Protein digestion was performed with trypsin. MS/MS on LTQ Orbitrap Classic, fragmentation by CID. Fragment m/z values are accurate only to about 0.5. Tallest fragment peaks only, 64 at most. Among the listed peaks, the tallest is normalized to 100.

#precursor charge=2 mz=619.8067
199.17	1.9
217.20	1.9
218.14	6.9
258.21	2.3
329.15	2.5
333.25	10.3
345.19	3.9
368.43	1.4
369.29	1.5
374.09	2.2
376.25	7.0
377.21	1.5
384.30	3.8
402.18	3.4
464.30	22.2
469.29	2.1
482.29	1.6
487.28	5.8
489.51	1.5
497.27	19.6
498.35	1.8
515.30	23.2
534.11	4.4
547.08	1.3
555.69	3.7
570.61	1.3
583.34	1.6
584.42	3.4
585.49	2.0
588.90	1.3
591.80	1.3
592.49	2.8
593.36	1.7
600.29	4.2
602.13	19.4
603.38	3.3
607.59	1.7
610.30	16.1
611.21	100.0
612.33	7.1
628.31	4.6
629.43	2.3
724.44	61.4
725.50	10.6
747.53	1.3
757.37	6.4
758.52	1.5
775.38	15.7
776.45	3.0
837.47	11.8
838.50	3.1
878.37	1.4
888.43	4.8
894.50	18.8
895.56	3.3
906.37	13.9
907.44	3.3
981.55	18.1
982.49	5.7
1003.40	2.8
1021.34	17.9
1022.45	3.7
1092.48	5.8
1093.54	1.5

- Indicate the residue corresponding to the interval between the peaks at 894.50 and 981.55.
  They sit 87.05 apart, and that matches serine (S) (residue mass 87.03).

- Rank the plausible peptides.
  {"AGESGILFMDAK": "secure, 99%"}

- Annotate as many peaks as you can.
  y2: 218.14
b3: 258.21
y3: 333.25
b4: 345.19
a5: 374.09
b5-H2O: 384.30
b5: 402.18
y4: 464.30
a6: 487.28
b6-H2O: 497.27
b6-H2O M+1: 498.35
b6: 515.30
y10++: 555.69
y11++: 584.42
a7: 600.29
b7-H2O: 610.30
b7: 628.31
b7 M+1: 629.43
y6: 724.44
y6 M+1: 725.50
b8-H2O: 757.37
b8-H2O M+1: 758.52
b8: 775.38
b8 M+1: 776.45
y7: 837.47
y7 M+1: 838.50
b9-H2O: 888.43
y8: 894.50
y8 M+1: 895.56
b9: 906.37
b9 M+1: 907.44
y9: 981.55
y9 M+1: 982.49
b10-H2O: 1003.40
b10: 1021.34
b10 M+1: 1022.45
b11: 1092.48